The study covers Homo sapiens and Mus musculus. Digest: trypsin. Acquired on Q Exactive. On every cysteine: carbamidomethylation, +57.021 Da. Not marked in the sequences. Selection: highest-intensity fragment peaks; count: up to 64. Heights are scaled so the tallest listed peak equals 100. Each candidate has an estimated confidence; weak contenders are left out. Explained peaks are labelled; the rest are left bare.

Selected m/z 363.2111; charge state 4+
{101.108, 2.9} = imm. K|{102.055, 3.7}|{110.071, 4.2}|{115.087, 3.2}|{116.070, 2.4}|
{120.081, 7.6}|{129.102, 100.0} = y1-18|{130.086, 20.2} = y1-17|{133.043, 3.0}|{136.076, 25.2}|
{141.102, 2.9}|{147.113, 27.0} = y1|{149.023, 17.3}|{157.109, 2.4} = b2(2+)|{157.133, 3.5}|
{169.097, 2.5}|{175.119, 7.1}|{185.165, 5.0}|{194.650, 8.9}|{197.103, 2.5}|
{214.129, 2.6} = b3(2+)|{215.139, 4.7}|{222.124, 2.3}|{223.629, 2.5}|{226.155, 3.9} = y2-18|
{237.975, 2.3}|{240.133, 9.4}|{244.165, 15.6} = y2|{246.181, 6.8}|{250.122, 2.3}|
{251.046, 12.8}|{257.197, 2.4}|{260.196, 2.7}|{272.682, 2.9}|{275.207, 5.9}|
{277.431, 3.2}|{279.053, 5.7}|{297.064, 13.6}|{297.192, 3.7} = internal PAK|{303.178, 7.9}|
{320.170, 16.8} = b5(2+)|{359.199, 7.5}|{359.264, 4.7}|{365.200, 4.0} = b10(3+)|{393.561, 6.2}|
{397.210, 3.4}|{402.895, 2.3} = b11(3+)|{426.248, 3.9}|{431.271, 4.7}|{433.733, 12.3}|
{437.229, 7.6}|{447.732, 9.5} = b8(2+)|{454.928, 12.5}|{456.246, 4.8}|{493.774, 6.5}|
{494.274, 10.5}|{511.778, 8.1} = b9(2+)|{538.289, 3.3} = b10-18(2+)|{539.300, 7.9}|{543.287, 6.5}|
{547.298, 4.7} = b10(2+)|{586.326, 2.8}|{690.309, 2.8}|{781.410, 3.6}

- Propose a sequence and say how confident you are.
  {"RRNPDSPAKAIPK": 0.99}